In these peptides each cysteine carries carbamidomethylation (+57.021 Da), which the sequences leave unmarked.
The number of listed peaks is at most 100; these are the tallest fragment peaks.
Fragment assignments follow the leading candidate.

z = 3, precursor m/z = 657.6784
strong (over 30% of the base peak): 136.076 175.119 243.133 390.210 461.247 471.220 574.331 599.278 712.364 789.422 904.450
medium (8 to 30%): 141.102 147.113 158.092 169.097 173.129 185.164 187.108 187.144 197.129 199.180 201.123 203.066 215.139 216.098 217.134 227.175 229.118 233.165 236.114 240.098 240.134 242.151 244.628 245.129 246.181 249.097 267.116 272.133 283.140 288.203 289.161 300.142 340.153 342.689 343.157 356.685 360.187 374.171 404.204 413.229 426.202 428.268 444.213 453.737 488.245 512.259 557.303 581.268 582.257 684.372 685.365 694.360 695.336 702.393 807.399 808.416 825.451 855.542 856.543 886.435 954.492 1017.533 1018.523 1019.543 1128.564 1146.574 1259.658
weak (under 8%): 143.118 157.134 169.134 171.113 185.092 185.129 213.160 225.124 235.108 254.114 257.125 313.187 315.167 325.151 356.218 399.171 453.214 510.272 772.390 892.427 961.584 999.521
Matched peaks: 157.134 -> LA-CO internal, 158.092 -> y(1)-NH3, 175.119 -> y(1), 185.092 -> b(2), 185.129 -> LA internal, 199.180 -> IL-CO internal, 201.123 -> LD-CO internal, 203.066 -> DS internal, 215.139 -> LE-CO internal, 216.098 -> SQ internal, 225.124 -> LE-H2O internal, 227.175 -> IL internal, 229.118 -> LD internal, 242.151 -> QI internal, 243.133 -> LE internal, 254.114 -> b(3)-H2O, 257.125 -> QQ internal, 272.133 -> y(2)-NH3, 289.161 -> y(2), 313.187 -> QLA internal, 325.151 -> b(4)-H2O, 342.689 -> y(6)-H2O++, 356.218 -> ILE internal, 390.210 -> y(3), 453.214 -> b(5)-H2O, 461.247 -> y(4), 471.220 -> b(5), 557.303 -> y(5)-NH3, 574.331 -> y(5), 581.268 -> b(6)-H2O, 582.257 -> b(6)-NH3, 599.278 -> b(6), 684.372 -> y(6)-H2O, 685.365 -> y(6)-NH3, 695.336 -> b(7)-NH3, 702.393 -> y(6), 712.364 -> b(7), 772.390 -> y(7)-NH3, 789.422 -> y(7), 808.416 -> b(8)-NH3, 825.451 -> b(8), 886.435 -> y(8)-H2O, 904.450 -> y(8), 954.492 -> b(9), 999.521 -> y(9)-H2O, 1017.533 -> y(9), 1128.564 -> y(10)-H2O, 1146.574 -> y(10), 1259.658 -> y(11)
Candidate: PSSAQQILELDSQLATNR - almost certain
Formula: C82H139N25O31 | Calculated mass: 1970.0069 Da | Mass error: +3.3 ppm | Cleavages seen: 14 of 17 | Observed mass: 1970.013 Da | Order not fixed by the main ion series: P1-S2, S3-Q5

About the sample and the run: The study covers Caenorhabditis elegans and Homo sapiens. Enzymatic digestion was performed using trypsin. The instrument in this experiment was Q Exactive HF; ions were fragmented by HCD.